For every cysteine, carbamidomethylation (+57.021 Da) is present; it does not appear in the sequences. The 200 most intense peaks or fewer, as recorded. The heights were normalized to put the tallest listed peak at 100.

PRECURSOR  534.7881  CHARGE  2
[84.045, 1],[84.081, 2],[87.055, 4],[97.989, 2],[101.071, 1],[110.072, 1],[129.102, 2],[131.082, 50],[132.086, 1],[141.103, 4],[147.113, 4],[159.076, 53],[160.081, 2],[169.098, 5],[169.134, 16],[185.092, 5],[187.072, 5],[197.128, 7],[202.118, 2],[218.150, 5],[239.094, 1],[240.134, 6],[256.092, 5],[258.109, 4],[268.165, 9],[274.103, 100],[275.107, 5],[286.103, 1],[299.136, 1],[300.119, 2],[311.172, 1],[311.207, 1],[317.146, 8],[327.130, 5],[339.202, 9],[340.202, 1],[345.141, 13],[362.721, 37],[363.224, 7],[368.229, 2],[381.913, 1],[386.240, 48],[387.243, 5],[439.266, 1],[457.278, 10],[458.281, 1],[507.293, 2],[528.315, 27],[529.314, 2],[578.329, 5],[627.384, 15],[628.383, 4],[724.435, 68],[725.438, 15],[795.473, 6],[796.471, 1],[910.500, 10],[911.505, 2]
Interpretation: SADAPVAAPAAK
Conf.: secure, 99%
Competing matches: nothing close
Molecular formula: C46H77N13O16
Intensity explained: 95%
Cleavages seen: 9 of 11
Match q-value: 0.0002
From protein: Protein arginine N-methyltransferase 1 (prmt-1, Q9U2X0)
Protein's organism: Caenorhabditis elegans
Neutral mass: 1067.562 Da
Order not shown by the fragments: S1-A2, P9-A10
Explained peaks: 147.113: y1 | 218.150: y2 | 386.240: y4 | 457.278: y5 | 528.315: y6 | 627.384: y7 | 724.435: y8 | 362.721: y8^2+ | 795.473: y9 | 910.500: y10 | 159.076: b2 | 274.103: b3 | 345.141: b4 | 129.102: y1-18 | 368.229: y4-18 | 256.092: b3-18 | 327.130: b4-18 | 131.082: a2 | 317.146: a4 | 141.103: AP-28 internal | 169.098: AP internal | 169.134: PV-28 internal | 187.072: AD internal | 197.128: PV internal | 240.134: AAP internal | 258.109: ADA internal | 268.165: APV internal | 311.172: AAPA internal | 339.202: APVA internal | 507.293: PVAAPA internal | 84.081: imm(K-17) | 132.086: a2 M+1 | 160.081: b2 M+1 | 275.107: b3 M+1 | 340.202: APVA internal M+1 | 363.224: y8^2+ M+1 | 387.243: y4 M+1 | 458.281: y5 M+1 | 529.314: y6 M+1 | 628.383: y7 M+1 | 725.438: y8 M+1 | 796.471: y9 M+1 | 911.505: y10 M+1

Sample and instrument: The sample was sourced from Caenorhabditis elegans. The proteins had been digested by trypsin. MS/MS on Q Exactive HF, fragmentation by HCD.